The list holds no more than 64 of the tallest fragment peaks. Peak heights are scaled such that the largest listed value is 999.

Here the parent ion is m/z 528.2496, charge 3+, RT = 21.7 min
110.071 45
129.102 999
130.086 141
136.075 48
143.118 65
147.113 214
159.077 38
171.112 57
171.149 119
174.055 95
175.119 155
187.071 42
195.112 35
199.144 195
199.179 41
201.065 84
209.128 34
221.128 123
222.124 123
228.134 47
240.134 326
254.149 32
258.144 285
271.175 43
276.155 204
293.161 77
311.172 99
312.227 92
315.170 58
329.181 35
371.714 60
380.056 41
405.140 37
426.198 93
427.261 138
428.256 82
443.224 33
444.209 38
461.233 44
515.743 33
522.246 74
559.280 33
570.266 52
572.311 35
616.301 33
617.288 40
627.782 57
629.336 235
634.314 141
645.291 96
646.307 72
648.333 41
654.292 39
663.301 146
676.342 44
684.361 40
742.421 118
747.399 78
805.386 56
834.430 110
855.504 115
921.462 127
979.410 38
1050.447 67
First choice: EKADW(+31.99)SSLSRDEK (prob. 0.90)
Chemical formula: C65H103N19O27; Calculated monoisotopic mass: 1581.7271 Da; Intensity explained: 55%; Backbone bonds with an ion: 9 of 12; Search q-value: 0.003
Assigned peaks: y1-H2O = 129.102 | y1-NH3 = 130.086 | y1 = 147.113 | b2-H2O = 240.134 | b2 = 258.144 | y2 = 276.155 | b3-H2O = 311.172 | b3 = 329.181 | int ADW(+31.99) = 405.140 | b4-H2O = 426.198 | b4 = 444.209 | y8++ = 461.233 | prec-H2O+++ = 522.246 | y9++ = 570.266 | y5-H2O = 616.301 | y5-NH3 = 617.288 | y10++ = 627.782 | y5 = 634.314 | b11-H2O++ = 645.291 | b11++ = 654.292 | y11++ = 663.301 | y6 = 747.399 | y7 = 834.430 | y8 = 921.462

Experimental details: The biological source of the sample is Rattus norvegicus. Conditions of this sample: material: cardiac mitochondria; treatment: ex vivo ischemia-reperfusion; medium: hyperglycemic Krebs-Henseleit buffer. The protease here was trypsin. Acquisition was done on Q Exactive HF.